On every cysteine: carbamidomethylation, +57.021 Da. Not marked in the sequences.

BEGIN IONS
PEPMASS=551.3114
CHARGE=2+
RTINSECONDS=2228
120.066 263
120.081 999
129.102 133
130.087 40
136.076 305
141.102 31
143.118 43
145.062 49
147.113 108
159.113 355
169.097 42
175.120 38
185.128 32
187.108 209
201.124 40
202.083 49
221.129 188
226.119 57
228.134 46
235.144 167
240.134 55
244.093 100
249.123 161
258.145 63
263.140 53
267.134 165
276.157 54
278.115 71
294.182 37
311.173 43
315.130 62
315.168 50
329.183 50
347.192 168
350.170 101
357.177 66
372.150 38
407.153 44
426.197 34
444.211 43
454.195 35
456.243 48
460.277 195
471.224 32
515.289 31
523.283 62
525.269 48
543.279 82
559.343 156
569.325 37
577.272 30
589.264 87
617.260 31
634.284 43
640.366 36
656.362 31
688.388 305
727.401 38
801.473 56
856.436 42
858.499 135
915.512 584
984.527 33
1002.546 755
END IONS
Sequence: VSGGLEVLAEK
Estimated probability: 99%
PTMs: none | Molecular formula: C48H84N12O17 | Monoisotopic mass: 1100.6077 Da | Share of listed intensity explained: 52% | Backbone bonds with an ion: 10 of 10 | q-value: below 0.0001
Fragment matches: {"y10": 1002.546, "y9": 915.512, "a2": 159.113, "y6": 688.388, "b2": 187.108, "y4": 460.277, "y3": 347.192, "y5": 559.343, "y8": 858.499, "y1-H2O": 129.102, "y1": 147.113, "b6": 543.279, "int GGLE": 357.177, "y2-H2O": 258.145, "b3-H2O": 226.119, "y7": 801.473, "y2": 276.157, "y3-H2O": 329.183, "int SGGL": 315.168, "int SG": 145.062, "int SGG": 202.083, "b6-H2O": 525.269, "int GGL": 228.134, "b2-H2O": 169.097, "y1-NH3": 130.087, "y10-H2O": 984.527, "int LA": 185.128}

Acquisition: Sample source (organism): Homo sapiens. Conditions of this sample: material: laser-microdissected glomeruli (FFPE kidney biopsy). Protein digestion was performed with trypsin.